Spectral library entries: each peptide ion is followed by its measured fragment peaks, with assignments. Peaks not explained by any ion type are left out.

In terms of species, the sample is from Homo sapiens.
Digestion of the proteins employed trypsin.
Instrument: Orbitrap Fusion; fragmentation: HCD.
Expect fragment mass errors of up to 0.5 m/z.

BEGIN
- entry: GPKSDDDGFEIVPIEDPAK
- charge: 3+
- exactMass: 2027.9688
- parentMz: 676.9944
Peak m/z	Height [%]	Annotation
1049.45	21.0	b10 M+1
1048.49	55.7	b10
920.51	11.1	b9 M+1
919.41	21.2	b9
769.49	100.0	y7
744.37	13.4	a8
715.67	13.8	y13++
672.35	8.8	y6
560.50	8.9	y5 M+1
559.43	25.1	y5
434.87	13.3	y8++
386.67	9.0	b8++
315.19	34.3	y3
283.28	13.5	b3
END
Estimated probability: 99%

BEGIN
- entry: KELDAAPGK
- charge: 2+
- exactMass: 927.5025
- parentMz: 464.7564
Peak m/z	Height [%]	Annotation
800.34	11.2	y8
671.36	33.4	y7
628.35	37.3	b6
372.01	24.4	y4
371.16	8.4	b3
353.25	9.7	b3-H2O
301.21	100.0	y3
279.08	8.6	b5++
241.24	4.8	b2-NH3
204.27	5.6	y2
147.20	22.9	y1
129.06	75.5	y1-H2O
END
Estimated probability: 99%

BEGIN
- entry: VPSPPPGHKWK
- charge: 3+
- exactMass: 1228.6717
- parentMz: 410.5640
Peak m/z	Height [%]	Annotation
850.58	43.4	y7 M+1
849.62	90.7	y7
753.46	33.8	y6 M+1
752.52	79.1	y6
655.48	11.9	y5
517.23	18.2	y9++
473.78	87.0	y8++
425.49	94.2	y7++
377.74	100.0	y10+++
376.65	36.4	y6++
333.22	15.5	y2
288.29	22.0	b6++
197.05	16.3	b2
147.14	15.3	y1
129.07	50.8	y1-H2O
END
Estimated probability: 99%